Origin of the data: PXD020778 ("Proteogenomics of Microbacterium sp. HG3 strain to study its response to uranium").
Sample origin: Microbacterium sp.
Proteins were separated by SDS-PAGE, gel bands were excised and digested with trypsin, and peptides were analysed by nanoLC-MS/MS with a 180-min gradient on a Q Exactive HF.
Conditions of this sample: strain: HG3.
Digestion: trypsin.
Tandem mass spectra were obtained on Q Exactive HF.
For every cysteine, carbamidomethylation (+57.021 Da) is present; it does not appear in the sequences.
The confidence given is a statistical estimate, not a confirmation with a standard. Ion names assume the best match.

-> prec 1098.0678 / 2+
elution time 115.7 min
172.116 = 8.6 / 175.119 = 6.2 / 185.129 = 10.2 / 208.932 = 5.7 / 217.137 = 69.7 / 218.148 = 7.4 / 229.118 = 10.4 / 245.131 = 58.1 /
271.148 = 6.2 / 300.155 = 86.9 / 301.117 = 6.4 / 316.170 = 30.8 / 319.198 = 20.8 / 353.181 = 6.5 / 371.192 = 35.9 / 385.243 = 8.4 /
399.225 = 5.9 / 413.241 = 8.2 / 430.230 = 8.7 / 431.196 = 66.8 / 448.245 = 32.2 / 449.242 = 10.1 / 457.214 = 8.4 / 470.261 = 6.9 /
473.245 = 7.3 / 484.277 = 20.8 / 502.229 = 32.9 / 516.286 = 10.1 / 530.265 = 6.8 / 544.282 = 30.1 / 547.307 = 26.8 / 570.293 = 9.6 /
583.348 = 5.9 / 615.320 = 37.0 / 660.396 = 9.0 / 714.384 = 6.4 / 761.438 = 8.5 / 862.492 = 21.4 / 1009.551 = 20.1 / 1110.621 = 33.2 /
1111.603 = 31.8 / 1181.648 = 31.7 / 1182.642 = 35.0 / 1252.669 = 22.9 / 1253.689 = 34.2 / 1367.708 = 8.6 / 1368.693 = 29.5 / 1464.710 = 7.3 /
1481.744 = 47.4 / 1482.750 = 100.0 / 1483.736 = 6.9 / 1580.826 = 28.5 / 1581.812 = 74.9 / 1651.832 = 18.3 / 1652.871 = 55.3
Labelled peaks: y2 +AK at 218.148 | y3 +T at 319.198 | y4 +E at 448.245 | y5 +V at 547.307 | y6 +L at 660.396 | y7 +T at 761.438 | y8 +T at 862.492 | y9 +F at 1009.551 | y10 +T at 1110.621 | y11 +A at 1181.648 | y12 +A at 1252.669 | y13 +D at 1367.708 | y14 +N at 1481.744 | y15 +V at 1580.826 | y16 +A at 1651.832 | b2 +ML at 245.131 | b3 +A at 316.170 | b4 +D at 431.196 | b5 +L at 544.282 | b6 +A at 615.320 | b7 +V at 714.384 | y4-H2O at 430.230 | y14-NH3 at 1464.710 | a2 at 217.137 | a5 at 516.286 | LA internal at 185.129 | DL internal at 229.118 | LAD internal at 300.155 | NDA internal at 301.117 | ADLA internal at 371.192 | DLAV internal at 399.225 | LADL internal at 413.241 | y11 isotope at 1182.642
Possible identities:
- MLADLAVNDAATFTTLVETAK (prob. 0.99)
Mods: none; Molecular formula: C96H159N23O33S; Explained intensity: 64%; Cleavages seen: 18 of 20; Measured neutral mass: 2194.121 Da; Residues whose order the peaks leave open: M1-L2, A20-K21